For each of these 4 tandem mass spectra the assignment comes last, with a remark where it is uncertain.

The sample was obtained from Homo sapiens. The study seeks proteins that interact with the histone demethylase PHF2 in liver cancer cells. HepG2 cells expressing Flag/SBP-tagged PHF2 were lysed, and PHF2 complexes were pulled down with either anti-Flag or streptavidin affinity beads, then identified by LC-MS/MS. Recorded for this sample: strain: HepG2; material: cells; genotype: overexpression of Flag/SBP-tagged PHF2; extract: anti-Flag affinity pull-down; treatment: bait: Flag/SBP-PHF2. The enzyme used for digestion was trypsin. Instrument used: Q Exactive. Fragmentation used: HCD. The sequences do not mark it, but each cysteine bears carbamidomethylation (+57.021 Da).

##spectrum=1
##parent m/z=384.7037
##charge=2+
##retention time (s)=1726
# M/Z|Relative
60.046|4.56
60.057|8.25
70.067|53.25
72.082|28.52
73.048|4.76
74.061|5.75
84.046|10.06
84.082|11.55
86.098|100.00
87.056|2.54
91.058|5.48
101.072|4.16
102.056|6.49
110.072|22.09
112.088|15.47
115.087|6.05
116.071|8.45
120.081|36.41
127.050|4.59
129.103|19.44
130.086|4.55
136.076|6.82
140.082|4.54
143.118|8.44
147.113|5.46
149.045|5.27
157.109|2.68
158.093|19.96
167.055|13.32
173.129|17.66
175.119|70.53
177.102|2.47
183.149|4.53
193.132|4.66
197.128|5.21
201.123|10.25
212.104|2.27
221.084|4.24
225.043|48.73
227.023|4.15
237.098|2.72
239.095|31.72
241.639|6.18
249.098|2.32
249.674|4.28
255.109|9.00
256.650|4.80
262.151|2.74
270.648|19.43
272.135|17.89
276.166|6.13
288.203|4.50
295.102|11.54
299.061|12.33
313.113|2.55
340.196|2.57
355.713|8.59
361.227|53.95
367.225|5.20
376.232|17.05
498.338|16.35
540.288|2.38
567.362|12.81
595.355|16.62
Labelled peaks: no ion series assigned
Rank 1: not identified

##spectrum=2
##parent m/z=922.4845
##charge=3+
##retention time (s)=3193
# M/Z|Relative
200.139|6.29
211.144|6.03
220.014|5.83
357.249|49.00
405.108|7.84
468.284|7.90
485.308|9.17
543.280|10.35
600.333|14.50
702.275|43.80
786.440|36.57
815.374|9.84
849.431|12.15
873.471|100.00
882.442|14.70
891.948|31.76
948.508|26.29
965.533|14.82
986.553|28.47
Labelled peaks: no ion series assigned
Rank 1: unknown

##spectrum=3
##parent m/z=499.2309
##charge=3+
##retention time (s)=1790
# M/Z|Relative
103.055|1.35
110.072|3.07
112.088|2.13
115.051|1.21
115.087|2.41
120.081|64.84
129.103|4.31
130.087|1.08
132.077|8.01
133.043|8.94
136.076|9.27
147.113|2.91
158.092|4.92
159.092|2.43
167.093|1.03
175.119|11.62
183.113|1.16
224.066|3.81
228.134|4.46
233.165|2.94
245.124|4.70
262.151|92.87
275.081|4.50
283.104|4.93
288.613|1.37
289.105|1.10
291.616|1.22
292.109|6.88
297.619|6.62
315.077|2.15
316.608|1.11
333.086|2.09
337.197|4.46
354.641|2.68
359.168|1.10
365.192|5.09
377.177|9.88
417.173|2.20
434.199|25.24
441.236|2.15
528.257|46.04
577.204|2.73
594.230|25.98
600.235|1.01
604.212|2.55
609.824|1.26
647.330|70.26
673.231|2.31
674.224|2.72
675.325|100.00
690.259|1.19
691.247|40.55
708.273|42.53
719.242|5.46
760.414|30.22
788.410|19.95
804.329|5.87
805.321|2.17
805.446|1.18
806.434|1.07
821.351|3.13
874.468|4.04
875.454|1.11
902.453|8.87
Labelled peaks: no ion series assigned
Rank 1: unassigned

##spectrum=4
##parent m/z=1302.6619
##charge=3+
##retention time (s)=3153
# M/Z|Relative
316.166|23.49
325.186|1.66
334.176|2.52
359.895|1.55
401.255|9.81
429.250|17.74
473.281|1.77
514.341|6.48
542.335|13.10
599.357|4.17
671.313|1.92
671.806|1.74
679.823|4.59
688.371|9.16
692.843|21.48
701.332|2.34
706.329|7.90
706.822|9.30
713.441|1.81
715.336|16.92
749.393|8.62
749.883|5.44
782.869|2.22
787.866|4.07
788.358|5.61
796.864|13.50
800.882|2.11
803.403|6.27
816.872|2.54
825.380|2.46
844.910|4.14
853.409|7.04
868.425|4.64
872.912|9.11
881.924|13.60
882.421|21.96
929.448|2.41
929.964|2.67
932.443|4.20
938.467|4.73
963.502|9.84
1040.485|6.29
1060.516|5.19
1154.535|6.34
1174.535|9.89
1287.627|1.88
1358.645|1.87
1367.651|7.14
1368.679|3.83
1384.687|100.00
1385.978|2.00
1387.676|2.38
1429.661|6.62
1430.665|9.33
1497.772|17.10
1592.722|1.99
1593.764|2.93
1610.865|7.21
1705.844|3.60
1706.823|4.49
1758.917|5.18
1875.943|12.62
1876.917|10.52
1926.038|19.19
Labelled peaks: no ion series assigned
Rank 1: no reliable match